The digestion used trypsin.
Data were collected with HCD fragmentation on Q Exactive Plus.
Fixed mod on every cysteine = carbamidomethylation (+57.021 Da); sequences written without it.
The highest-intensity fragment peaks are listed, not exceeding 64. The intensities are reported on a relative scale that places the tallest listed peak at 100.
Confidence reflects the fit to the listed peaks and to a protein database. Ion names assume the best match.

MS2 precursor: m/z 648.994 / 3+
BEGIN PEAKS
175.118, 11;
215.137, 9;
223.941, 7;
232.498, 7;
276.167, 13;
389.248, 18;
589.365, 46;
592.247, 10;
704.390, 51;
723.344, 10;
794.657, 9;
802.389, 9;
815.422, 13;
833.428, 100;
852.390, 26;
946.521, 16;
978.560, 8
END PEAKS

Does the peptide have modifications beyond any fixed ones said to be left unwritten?
The answer is yes: oxidation on M1.

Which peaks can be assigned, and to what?
y1 +R (175.118) | y2 +T (276.167) | y3 +I (389.248) | y5 +SL (589.365) | y6 +D (704.390) | y7 +E (833.428) | y8 +I (946.521) | b6 (723.344) | b7 +E (852.390) | y7-18 (815.422) | b5-18 (592.247) | int IT (215.137)

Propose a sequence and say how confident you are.
1. M(ox)FDSLIEFIEDSLITR - confident, 99%

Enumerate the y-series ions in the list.
y1, y2, y3, y5, y6, y7 and y8.

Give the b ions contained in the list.
b6 and b7.

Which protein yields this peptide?
Nucleoid occlusion factor SlmA (slmA, Q8X580), residues 58 to 73.